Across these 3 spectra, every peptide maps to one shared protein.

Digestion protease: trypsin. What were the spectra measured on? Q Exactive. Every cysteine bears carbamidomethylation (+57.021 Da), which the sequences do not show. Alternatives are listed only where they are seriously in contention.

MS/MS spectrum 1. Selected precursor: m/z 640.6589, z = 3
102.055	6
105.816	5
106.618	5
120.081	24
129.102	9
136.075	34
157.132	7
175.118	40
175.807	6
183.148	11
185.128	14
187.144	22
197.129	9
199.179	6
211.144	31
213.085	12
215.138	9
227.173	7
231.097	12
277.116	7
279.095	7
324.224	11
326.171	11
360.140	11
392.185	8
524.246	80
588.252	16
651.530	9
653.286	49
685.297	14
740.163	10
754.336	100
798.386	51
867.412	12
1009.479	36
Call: LTEEDPLIAALTEGYER (confidence 0.99)
Matched peaks:
102.055	6	imm. E
105.816	5	none
106.618	5	none
120.081	24	none
129.102	9	none
136.075	34	imm. Y
157.132	7	int. IA-28
175.118	40	y1
175.807	6	none
183.148	11	int. PL-28
185.128	14	int. IA
187.144	22	a2
197.129	9	b2-18
199.179	6	int. LI-28
211.144	31	int. PL
213.085	12	int. DP
215.138	9	b2
227.173	7	int. LI
231.097	12	int. TE
277.116	7	none
279.095	7	none
324.224	11	int. PLI
326.171	11	b3-18
360.140	11	int. TEE
392.185	8	none
524.246	80	y4
588.252	16	b5
651.530	9	none
653.286	49	y5
685.297	14	b6
740.163	10	none
754.336	100	y6
798.386	51	b7
867.412	12	y7
1009.479	36	y9

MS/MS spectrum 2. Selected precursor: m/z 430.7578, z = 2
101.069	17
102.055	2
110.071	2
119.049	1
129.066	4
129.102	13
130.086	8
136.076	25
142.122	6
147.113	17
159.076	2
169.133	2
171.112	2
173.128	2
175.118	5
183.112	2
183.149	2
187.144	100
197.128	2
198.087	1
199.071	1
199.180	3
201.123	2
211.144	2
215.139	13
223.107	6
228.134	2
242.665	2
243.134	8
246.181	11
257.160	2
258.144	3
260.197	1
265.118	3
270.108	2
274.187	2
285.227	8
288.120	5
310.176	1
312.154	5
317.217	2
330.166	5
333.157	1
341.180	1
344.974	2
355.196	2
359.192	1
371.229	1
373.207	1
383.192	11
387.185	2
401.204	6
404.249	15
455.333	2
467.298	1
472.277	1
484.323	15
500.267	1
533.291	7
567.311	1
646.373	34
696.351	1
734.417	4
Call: TILESAVK (confidence 0.99)
Matched peaks:
101.069	17	none
102.055	2	imm. E
110.071	2	none
119.049	1	none
129.066	4	none
129.102	13	y1-18
130.086	8	y1-17
136.076	25	none
142.122	6	none
147.113	17	y1
159.076	2	int. SA
169.133	2	none
171.112	2	int. AV
173.128	2	none
175.118	5	none
183.112	2	none
183.149	2	none
187.144	100	a2
197.128	2	b2-18
198.087	1	none
199.071	1	none
199.180	3	none
201.123	2	none
211.144	2	none
215.139	13	b2
223.107	6	none
228.134	2	none
242.665	2	none
243.134	8	int. LE
246.181	11	y2
257.160	2	none
258.144	3	y5-18^2+
260.197	1	none
265.118	3	none
270.108	2	int. ESA-18
274.187	2	none
285.227	8	none
288.120	5	int. ESA
310.176	1	none
312.154	5	int. LES-18
317.217	2	y3
330.166	5	int. LES
333.157	1	none
341.180	1	none
344.974	2	none
355.196	2	none
359.192	1	none
371.229	1	y7-18^2+
373.207	1	none
383.192	11	none
387.185	2	int. ESAV
401.204	6	int. LESA
404.249	15	y4
455.333	2	none
467.298	1	none
472.277	1	none
484.323	15	none
500.267	1	none
533.291	7	y5
567.311	1	none
646.373	34	y6
696.351	1	none
734.417	4	none

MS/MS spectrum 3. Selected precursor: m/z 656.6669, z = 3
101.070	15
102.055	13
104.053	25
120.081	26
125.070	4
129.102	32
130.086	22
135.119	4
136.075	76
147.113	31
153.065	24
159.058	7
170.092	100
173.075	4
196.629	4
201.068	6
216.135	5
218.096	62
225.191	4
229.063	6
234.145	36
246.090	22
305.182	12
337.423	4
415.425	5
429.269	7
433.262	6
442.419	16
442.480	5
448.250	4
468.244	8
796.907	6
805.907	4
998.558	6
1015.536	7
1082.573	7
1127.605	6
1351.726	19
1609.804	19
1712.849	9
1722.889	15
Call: NMLEELRPLFEQYASK (confidence 0.99)
Matched peaks:
101.070	15	imm. Q
102.055	13	imm. E
104.053	25	imm. M
120.081	26	imm. F
125.070	4	none
129.102	32	y1-18
130.086	22	y1-17
135.119	4	none
136.075	76	imm. Y
147.113	31	y1
153.065	24	none
159.058	7	none
170.092	100	none
173.075	4	none
196.629	4	none
201.068	6	none
216.135	5	y2-18
218.096	62	a2
225.191	4	none
229.063	6	b2-17
234.145	36	y2
246.090	22	b2
305.182	12	y3
337.423	4	none
415.425	5	none
429.269	7	none
433.262	6	none
442.419	16	none
442.480	5	none
448.250	4	none
468.244	8	y4
796.907	6	y13-17^2+
805.907	4	none
998.558	6	none
1015.536	7	none
1082.573	7	none
1127.605	6	none
1351.726	19	y11
1609.804	19	y13
1712.849	9	none
1722.889	15	y14

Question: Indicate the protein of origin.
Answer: Phospholipid/glycerol acyltransferase domain-containing protein (HMPREF9195_00819, A0AA87TFA3, Treponema medium).

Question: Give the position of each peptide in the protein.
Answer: NMLEELRPLFEQYASK (8-23), TILESAVK (42-49), LTEEDPLIAALTEGYER (118-134).

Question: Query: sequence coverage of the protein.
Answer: That is 41 of 289 residues, so 14%.